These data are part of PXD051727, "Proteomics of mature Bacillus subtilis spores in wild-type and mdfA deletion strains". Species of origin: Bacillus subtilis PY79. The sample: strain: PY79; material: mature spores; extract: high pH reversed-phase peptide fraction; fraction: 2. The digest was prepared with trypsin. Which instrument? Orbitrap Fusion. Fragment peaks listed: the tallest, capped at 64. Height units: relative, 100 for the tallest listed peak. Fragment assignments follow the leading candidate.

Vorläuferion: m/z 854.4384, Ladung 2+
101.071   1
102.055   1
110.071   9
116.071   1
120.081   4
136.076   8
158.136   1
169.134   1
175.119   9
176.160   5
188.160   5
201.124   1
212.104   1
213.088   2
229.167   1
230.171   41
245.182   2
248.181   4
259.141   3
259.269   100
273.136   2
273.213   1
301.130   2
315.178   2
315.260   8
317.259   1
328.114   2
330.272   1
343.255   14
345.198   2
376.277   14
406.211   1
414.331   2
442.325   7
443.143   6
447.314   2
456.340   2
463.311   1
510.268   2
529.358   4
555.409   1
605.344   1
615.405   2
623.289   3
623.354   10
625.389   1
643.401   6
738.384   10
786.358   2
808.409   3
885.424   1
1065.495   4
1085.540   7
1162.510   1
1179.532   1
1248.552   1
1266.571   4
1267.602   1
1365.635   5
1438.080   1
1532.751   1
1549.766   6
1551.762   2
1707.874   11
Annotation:
immonium F: 120.081
y1: 175.119
whole tag: 230.171
y2-NH3: 259.141
a1: 315.260
int. PDD: 328.114
b1: 343.255
y3-NH3: 406.211
a2: 414.331
b2: 442.325
int. PDDD: 443.143
y4: 510.268
b3: 529.358
y5-H2O: 605.344
a4: 615.405
y5: 623.354
b4-H2O: 625.389
b4: 643.401
y6: 738.384
y9: 1065.495
b8: 1085.540
y10-NH3: 1162.510
y10: 1179.532
y11-H2O: 1248.552
y11: 1266.571
y12: 1365.635
prec: 1707.874
Leading candidate: [TMT6plex]-LVSNPDDDISFTR (99%)
Mods: a TMT 6/10/11-plex tag on the N-terminus | Molecular formula: C71[13C]4H119N18[15N]O26 | Theoretical neutral mass: 1706.8678 Da | Error: -3.3 ppm | Bonds covered: 8 of 12 | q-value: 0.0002 | Organism: Bacillus subtilis | Measured neutral mass: 1706.862 Da